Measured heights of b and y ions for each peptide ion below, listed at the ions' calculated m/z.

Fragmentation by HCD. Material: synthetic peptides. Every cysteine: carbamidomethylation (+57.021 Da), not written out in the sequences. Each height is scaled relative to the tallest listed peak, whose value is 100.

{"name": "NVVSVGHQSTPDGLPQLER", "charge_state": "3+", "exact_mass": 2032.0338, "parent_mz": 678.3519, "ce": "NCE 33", "data": [[175.119, 28, "y1"], [214.119, 52, "b2"], [304.162, 7, "y2"], [313.187, 13, "b3"], [321.682, 24, "y5^2"], [417.246, 6, "y3"], [505.257, 4, "b10^2"], [512.775, 11, "y9^2"], [545.304, 6, "y4"], [563.299, 5, "y10^2"], [642.357, 100, "y5"], [693.368, 6, "b7"], [739.373, 15, "y13^2"], [767.884, 4, "y14^2"], [812.462, 38, "y7"], [817.418, 11, "y15^2"], [821.426, 5, "b8"], [860.934, 13, "y16^2"], [908.458, 7, "b9"], [910.469, 32, "y17^2"], [927.489, 15, "y8"], [1009.506, 9, "b10"], [1024.542, 56, "y9"], [1125.590, 7, "y10"], [1212.622, 16, "y11"], [1278.607, 4, "b13"], [1340.680, 9, "y12"]]}

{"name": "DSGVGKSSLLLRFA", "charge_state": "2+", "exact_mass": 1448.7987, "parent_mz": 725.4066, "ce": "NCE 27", "data": [[203.066, 5, "b2"], [237.123, 3, "y2"], [260.088, 24, "b3"], [359.156, 25, "b4"], [393.224, 22, "y3"], [416.178, 15, "b5"], [506.309, 22, "y4"], [517.821, 11, "y9^2"], [544.273, 9, "b6"], [546.332, 45, "y10^2"], [595.866, 15, "y11^2"], [607.349, 40, "b12^2"], [619.393, 21, "y5"], [624.377, 40, "y12^2"], [631.305, 13, "b7"], [667.893, 100, "y13^2"], [680.883, 26, "b13^2"], [718.337, 4, "b8"], [732.477, 13, "y6"], [819.509, 27, "y7"], [831.421, 6, "b9"], [906.541, 86, "y8"], [944.505, 4, "b10"], [1034.636, 13, "y9"], [1057.589, 5, "b11"], [1091.657, 62, "y10"], [1190.726, 2, "y11"], [1247.747, 2, "y12"]]}

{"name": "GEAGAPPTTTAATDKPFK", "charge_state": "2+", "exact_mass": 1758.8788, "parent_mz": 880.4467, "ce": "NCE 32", "data": [[147.113, 1, "y1"], [187.071, 6, "b2"], [258.108, 8, "b3"], [315.130, 5, "b4"], [386.167, 8, "b5"], [391.234, 10, "y3"], [483.220, 1, "b6"], [519.329, 9, "y4"], [639.340, 6, "y12^2"], [687.867, 100, "y13^2"], [735.404, 3, "y6"], [751.896, 1, "y15^2"], [806.441, 3, "y7"], [877.478, 3, "y8"], [978.525, 4, "y9"], [1079.573, 1, "y10"], [1180.621, 3, "y11"], [1277.674, 8, "y12"], [1374.726, 23, "y13"]]}

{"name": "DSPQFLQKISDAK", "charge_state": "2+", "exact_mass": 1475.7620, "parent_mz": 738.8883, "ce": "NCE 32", "data": [[147.113, 14, "y1"], [203.066, 5, "b2"], [218.150, 49, "y2"], [300.119, 2, "b3"], [333.177, 7, "y3"], [395.227, 1, "y7^2"], [420.209, 20, "y4"], [428.178, 11, "b4"], [451.769, 1, "y8^2"], [472.745, 1, "b8^2"], [525.303, 3, "y9^2"], [533.293, 12, "y5"], [572.803, 1, "b10^2"], [575.246, 10, "b5"], [589.332, 6, "y10^2"], [637.859, 100, "y11^2"], [661.388, 14, "y6"], [665.836, 1, "b12^2"], [681.375, 16, "y12^2"], [688.330, 5, "b6"], [789.446, 13, "y7"], [816.389, 2, "b7"], [902.531, 21, "y8"], [944.484, 1, "b8"], [1049.599, 26, "y9"], [1057.568, 10, "b9"], [1144.600, 2, "b10"], [1177.658, 5, "y10"], [1259.627, 5, "b11"], [1274.710, 4, "y11"], [1330.664, 1, "b12"]]}

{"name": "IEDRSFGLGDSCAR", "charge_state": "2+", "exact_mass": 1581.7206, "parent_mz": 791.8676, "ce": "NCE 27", "data": [[175.119, 10, "y1"], [493.219, 72, "y4"], [514.262, 5, "b4"], [613.291, 49, "y11^2"], [665.267, 4, "y6"], [670.804, 100, "y12^2"], [748.362, 5, "b6"], [835.373, 8, "y8"], [982.441, 4, "y9"], [1069.473, 10, "y10"], [1090.516, 53, "b10"], [1337.579, 3, "b12"], [1408.616, 9, "b13"]]}

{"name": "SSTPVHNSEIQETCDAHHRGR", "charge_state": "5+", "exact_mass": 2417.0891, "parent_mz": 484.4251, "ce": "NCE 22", "data": [[175.071, 28, "b2"], [245.137, 2, "y6^3"], [263.154, 2, "y4^2"], [276.119, 2, "b3"], [331.683, 2, "y5^2"], [336.823, 5, "y8^3"], [367.202, 16, "y6^2"], [370.505, 19, "y9^3"], [413.520, 7, "y10^3"], [424.715, 25, "y7^2"], [456.206, 19, "y11^3"], [470.212, 26, "b9^2"], [493.901, 11, "y12^3"], [504.731, 96, "y8^2"], [526.754, 8, "b10^2"], [555.255, 91, "y9^2"], [565.925, 2, "y14^3"], [590.783, 5, "b11^2"], [603.940, 3, "y15^3"], [619.776, 100, "y10^2"], [649.626, 2, "y16^3"], [655.305, 3, "b12^2"], [683.805, 40, "y11^2"], [715.000, 14, "y18^3"], [723.342, 2, "b7"], [740.347, 5, "y12^2"], [939.417, 14, "b9"], [1052.501, 4, "b10"]]}

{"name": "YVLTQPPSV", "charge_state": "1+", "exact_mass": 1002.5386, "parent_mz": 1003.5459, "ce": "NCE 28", "data": [[205.118, 1, "y2"], [263.139, 7, "b2"], [302.171, 7, "y3"], [376.223, 3, "b3"], [399.224, 100, "y4"], [477.271, 3, "b4"], [527.282, 1, "y5"], [605.329, 3, "b5"], [628.330, 1, "y6"], [702.382, 1, "b6"], [741.414, 1, "y7"], [799.435, 1, "b7"], [886.467, 1, "b8"]]}